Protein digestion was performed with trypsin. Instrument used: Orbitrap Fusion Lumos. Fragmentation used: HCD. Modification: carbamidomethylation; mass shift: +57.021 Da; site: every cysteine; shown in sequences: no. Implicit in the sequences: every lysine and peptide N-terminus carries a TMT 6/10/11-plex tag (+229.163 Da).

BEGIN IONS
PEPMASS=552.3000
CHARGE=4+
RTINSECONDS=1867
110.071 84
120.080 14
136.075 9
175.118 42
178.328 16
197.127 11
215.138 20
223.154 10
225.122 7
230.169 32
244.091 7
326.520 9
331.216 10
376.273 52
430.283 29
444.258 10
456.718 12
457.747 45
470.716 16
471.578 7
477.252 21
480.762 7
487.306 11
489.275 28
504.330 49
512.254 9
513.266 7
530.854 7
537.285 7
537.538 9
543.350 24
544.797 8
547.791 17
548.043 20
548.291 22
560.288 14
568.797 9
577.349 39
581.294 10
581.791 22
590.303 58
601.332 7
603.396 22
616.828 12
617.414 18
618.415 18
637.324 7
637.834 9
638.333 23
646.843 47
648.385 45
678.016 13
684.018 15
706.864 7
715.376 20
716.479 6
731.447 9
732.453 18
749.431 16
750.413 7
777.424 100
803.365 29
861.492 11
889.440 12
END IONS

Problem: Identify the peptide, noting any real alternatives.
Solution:
1. TVFAEHISDECKRR | 99%

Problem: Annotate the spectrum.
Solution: y1 +R 175.12; y5++ 489.28; y5+++ 326.52; y7++ +SD 590.30; y8++ +I 646.84; y9++ +H 715.38; y9+++ 477.25; b1 +T 331.22; b2 +V 430.28; b3 +F 577.35; b4 +A 648.39; b5 +E 777.42; b6++ +H 457.75; b13+++ 678.02; y5-NH3++ 480.76; y7-H2O++ 581.29; y7-NH3++ 581.79; y8-H2O++ 637.83; y8-NH3++ 638.33; y9-NH3++ 706.86; a5 749.43; parent-H2O++++ 547.79; parent-NH3++++ 548.04; Imm-H 110.07; Imm-F 120.08; whole tag 230.17; parent-NH3++++ iso1 548.29

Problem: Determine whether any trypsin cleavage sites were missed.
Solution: 2, located after K12 and R13.

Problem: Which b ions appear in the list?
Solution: b1, b2, b3, b4, b5, b6 and b13.